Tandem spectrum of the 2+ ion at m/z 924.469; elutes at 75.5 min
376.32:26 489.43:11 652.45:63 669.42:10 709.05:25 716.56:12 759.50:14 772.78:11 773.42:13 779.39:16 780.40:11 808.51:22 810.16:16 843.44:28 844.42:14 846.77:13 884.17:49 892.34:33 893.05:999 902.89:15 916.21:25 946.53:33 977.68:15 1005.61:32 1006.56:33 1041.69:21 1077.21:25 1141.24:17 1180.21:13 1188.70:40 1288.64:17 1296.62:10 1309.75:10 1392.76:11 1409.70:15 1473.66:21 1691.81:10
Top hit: [TMT6plex]-YM[Oxidation]STDC[Carbamidomethyl]ENLLK[TMT6plex]
Match confidence: fair
Precursor neutral mass: 1846.923 Da
Interpreted peaks:
* 376.32 = y(1)
* 489.43 = y(2)
* 716.56 = y(4)
* 1005.61 = y(6)
* 843.44 = b(5)
* 844.42 = b(5) isotope

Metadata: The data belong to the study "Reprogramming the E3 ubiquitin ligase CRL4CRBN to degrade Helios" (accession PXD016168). The sample derives from Homo sapiens. The digest was prepared with trypsin. Instrument: Orbitrap Fusion Lumos; fragmentation: CID. Expect fragment mass errors of up to 0.5 m/z.